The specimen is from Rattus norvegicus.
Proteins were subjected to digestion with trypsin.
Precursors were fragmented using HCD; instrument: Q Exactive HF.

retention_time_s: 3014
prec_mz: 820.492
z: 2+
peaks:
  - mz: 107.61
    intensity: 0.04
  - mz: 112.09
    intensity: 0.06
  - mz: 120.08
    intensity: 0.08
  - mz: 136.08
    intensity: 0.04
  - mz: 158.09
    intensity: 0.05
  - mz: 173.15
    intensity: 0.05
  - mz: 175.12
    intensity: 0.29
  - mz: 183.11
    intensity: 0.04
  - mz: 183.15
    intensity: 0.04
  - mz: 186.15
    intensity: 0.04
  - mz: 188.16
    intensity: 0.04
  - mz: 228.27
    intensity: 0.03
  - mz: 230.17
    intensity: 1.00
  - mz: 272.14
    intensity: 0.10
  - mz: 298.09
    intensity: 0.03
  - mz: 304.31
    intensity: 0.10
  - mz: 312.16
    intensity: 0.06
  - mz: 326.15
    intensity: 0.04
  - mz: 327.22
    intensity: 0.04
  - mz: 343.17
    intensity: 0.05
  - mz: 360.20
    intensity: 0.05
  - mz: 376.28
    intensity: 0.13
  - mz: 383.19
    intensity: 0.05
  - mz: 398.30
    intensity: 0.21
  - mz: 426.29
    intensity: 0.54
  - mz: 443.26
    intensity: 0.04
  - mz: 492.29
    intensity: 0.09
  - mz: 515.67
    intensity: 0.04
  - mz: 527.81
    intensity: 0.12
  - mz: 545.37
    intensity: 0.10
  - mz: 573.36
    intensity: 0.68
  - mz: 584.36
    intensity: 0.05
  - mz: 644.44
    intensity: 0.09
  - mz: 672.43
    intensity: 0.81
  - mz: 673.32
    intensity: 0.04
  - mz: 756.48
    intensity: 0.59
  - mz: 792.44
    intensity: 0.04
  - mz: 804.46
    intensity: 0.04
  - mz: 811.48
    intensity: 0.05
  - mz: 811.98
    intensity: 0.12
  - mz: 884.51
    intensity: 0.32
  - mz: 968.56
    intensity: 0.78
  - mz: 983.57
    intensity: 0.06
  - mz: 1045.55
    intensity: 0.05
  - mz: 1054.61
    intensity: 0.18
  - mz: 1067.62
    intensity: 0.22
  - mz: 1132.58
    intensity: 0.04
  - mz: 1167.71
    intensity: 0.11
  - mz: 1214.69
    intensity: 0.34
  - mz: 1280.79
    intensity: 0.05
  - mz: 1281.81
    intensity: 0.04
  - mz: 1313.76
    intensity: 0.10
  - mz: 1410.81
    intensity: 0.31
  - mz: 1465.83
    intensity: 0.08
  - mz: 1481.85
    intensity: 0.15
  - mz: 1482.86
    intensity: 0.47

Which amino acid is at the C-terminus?
Arginine, written R.

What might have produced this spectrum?
(tmt)-PVFVPDVALIANR (prob. 0.99)

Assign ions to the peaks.
cleaved tag 230.17, b4 672.43, y9 968.56, b3 573.36, y7 756.48, b2 426.29, y11 1214.69, b6 884.51, y1 175.12, y10 1067.62, a2 398.30, b8 1054.61, parent-NH3++ 811.98, b9 1167.71, a3 545.37, y2-NH3 272.14, y12 1313.76, imm. F 120.08, b7 983.57, int VPD 312.16, imm. R-NH3 112.09, y3-NH3 343.17, y3 360.20, parent-H2O++ 811.48, int PDVA 383.19, y1-NH3 158.09, b10 1280.79, b1 327.22

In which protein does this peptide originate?
Protein O-linked-mannose beta-1,4-N-acetylglucosaminyltransferase 2 (Pomgnt2, Q5NDF0), residues 146 to 158.

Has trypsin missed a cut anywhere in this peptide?
None present.